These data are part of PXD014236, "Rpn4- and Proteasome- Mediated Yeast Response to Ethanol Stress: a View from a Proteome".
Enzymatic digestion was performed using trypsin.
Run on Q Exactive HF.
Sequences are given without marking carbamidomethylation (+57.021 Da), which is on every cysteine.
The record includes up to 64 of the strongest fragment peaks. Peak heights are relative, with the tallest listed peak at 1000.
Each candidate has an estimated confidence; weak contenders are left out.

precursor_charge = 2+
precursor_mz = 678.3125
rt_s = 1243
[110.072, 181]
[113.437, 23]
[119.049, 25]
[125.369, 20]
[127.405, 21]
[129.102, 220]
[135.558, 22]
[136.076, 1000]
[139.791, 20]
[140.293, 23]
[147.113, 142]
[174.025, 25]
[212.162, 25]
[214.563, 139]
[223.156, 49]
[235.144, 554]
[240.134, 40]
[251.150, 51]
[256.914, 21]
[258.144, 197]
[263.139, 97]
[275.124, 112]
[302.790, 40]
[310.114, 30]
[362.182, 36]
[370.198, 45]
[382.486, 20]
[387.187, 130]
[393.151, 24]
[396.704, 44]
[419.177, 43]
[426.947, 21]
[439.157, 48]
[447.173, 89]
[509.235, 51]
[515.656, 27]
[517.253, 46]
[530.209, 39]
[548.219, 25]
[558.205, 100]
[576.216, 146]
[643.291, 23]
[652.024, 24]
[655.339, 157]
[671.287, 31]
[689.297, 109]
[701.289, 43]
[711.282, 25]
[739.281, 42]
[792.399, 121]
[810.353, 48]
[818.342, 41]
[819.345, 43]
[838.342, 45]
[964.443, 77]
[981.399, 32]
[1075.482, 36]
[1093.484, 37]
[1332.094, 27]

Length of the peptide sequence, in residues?
11 amino acid residues.

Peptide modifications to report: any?
Modifications to report: none.

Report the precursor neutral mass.
Using (m/z − 1.00728) × 2, the mass is 1354.610 Da.

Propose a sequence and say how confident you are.
VYEGDHHIEEK
Reliability: 99%

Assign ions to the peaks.
y1 147.113
y5 655.339
y6 792.399
y6++ 396.704
y8 964.443
y9 1093.484
b2 263.139
b6 701.289
b7 838.342
y1-H2O 129.102
y2-H2O 258.144
y3-H2O 387.187
y9-H2O 1075.482
a2 235.144
a7 810.353
HI-CO internal 223.156
HI internal 251.150
HH internal 275.124
GDH internal 310.114
EGDH internal 439.157
GDHH internal 447.173
HIEE internal 509.235
HHIE internal 517.253
imm H 110.072
imm Y 136.076

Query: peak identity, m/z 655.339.
At m/z 655.339: y5, corresponding to the last 5 residues (HIEEK), charge 1+.

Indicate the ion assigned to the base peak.
Peak m/z 136.076 -> imm Y: the immonium ion of tyrosine.

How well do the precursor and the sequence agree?
The error is -3.6 ppm relative to the theoretical m/z of 678.3149.

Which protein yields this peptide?
Ribosome-associated complex subunit SSZ1 (SSZ1, P38788), residues 450 to 460.